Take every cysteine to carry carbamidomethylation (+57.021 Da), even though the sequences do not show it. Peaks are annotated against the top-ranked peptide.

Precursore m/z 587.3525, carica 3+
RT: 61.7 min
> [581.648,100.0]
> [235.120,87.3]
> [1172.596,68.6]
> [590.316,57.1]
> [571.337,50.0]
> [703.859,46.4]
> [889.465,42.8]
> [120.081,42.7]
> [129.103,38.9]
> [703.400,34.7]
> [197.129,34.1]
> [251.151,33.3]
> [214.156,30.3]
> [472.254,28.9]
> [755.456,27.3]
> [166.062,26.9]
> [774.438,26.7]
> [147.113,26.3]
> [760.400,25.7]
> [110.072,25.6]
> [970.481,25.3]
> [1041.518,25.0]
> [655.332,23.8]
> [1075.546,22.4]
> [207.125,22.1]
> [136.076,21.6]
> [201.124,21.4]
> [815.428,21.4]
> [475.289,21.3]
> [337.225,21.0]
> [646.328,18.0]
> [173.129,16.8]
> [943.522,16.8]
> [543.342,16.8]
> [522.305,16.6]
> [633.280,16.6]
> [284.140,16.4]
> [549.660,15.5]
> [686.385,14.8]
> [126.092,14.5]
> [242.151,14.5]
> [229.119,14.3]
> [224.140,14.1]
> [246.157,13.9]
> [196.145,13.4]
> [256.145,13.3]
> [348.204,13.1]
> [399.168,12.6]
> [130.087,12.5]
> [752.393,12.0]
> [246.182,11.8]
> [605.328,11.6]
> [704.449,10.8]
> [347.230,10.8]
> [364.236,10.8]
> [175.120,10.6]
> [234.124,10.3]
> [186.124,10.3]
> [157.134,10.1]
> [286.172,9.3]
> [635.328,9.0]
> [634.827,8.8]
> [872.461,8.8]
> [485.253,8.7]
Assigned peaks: 175.120 -> y1 +R; 246.157 -> y2 +A; 472.254 -> y4 +PE; 686.385 -> y6 +TI; 815.428 -> y7 +E; 943.522 -> y8 +K; 755.456 -> y13++; 549.660 -> y14+++ +H; 251.151 -> b2 +LH; 364.236 -> b3 +I; 704.449 -> b6 +LNI; 110.072 -> Imm-H
Assignment: LHILNIIKETIPEAR
ID confidence: good, 90%
Calculated mass: 1759.0356 Da
Precursor mass error: +0.0 ppm
Bonds covered: 10 of 14
Measured neutral mass: 1759.036 Da
Probably co-isolated: QLLPHPWDALDQTVK, charge 3, m/z 587.65; its peaks: 147.113 -> y1; 242.151 -> b2; 246.182 -> y2; 347.230 -> y3; 475.289 -> y4; 590.316 -> y5; 703.400 -> y6; 774.438 -> y7; 889.465 -> y8; 1075.546 -> y9; 1172.596 -> y10

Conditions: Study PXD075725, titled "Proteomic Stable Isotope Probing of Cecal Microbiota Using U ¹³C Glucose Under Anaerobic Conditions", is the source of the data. The sample: organism: mouse cecal microbiota; treatment: 100% U-13C glucose labelling; medium: deoxygenated M9 medium with 0.3 g/L sodium thioglycolate; setting: anaerobic incubation. Digestion: trypsin. Mass spectrometer: Orbitrap Fusion Lumos. Fragmentation method: HCD.